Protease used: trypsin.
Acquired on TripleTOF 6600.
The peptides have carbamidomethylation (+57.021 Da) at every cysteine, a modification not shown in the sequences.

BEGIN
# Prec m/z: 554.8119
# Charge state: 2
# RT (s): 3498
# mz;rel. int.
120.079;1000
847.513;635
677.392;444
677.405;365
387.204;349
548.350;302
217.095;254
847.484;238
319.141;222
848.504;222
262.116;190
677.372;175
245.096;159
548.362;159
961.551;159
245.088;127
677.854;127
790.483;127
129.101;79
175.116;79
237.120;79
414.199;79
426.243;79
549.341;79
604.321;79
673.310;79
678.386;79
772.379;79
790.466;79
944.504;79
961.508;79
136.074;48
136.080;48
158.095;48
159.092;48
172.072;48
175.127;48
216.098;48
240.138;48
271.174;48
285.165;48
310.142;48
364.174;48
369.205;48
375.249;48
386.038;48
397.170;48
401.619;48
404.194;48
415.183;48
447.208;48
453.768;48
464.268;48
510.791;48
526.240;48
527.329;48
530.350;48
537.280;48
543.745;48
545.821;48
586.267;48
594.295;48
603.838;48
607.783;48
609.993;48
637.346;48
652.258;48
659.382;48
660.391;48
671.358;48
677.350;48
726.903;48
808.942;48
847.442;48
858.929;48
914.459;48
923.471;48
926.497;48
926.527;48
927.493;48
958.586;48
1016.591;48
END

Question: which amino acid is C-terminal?
Arginine (R).

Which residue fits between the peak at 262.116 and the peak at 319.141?
Between the peaks lies a gap of 57.025, matching glycine (G), for which the residue mass is 57.021.

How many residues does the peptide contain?
It contains 9 residues.

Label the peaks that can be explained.
- 120.079: immonium F
- 847.513: y7
- 677.392: y5
- 548.350: y4
- 319.141: b3
- 848.504: y7 isotope
- 262.116: b2
- 245.096: b2-NH3
- 961.551: y8
- 790.483: y6
- 175.116: y1
- 414.199: b4-H2O
- 678.386: y5 isotope
- 944.504: y8-NH3
- 158.095: y1-NH3
- 172.072: internal-NG
- 271.174: y2-NH3
- 415.183: b4-NH3
- 530.350: y4-H2O
- 545.821: p-H2O++
- 659.382: y5-H2O
- 660.391: y5-NH3

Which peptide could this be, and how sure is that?
FNGLEFLLR, probability 99%

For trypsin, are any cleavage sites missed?
No.

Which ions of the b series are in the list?
b2 and b3.

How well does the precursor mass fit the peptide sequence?
The deviation from the calculated m/z of 554.8111 is +1.4 ppm.